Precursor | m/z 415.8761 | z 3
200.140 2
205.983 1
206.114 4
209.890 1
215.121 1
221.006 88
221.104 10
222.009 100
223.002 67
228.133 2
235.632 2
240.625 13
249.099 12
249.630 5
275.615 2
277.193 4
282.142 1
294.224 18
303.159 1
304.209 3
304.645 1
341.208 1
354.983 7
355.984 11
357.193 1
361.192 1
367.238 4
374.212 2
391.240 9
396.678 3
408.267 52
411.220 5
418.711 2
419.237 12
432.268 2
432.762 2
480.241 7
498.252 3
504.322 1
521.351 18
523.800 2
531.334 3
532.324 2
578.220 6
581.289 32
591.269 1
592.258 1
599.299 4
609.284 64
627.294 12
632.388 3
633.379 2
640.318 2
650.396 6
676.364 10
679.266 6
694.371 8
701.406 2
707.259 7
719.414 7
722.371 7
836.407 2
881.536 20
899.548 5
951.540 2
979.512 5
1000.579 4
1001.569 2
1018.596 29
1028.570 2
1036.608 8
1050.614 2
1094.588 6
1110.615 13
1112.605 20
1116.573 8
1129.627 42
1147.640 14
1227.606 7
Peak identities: y2 +LR[Label:13C(6)] 294.22, y3 +N 408.27, y4 +L 521.35, y5 +E 650.40, y7 +R[Label:13C(6)]S[Phospho] 979.51, y8 +H 1116.57, b3^2 +EHR[Label:13C(6)] 215.12, y3-17 391.24, y4-17 504.32, y5-18 632.39, y6-98 719.41, y7-98 881.54, y8-98 1018.60, b2-18 249.10, b3-18 411.22, b3-18^2 206.11, b4-98 498.25, b4-18 578.22, b4-98^2 249.63, b5-98 627.29, b5-18 707.26
Hits: {"EHR[Label:13C(6)]S[Phospho]ELNLR[Label:13C(6)]": "99%"}
PTMs: a heavy SILAC label on R3, phosphorylation on S4 and a heavy SILAC label on R9 | Chemical formula: C35[13C]12H81N18O19P | Calculated monoisotopic mass: 1244.6066 Da | Error: -0.1 ppm | From protein: Glucose-6-phosphate isomerase (GPI, P06744) | Residues: 19-27 | Organism: Homo sapiens | Observed mass: 1244.606 Da | Residues whose order the peaks leave open: L8-R9

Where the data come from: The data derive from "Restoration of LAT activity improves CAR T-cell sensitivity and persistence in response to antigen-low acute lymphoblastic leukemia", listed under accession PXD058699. The sample analysed here came from Homo sapiens. The peptides come from proteins digested with trypsin. Which instrument? Q Exactive HF-X. Note that fragments of known charge are reported as if singly charged.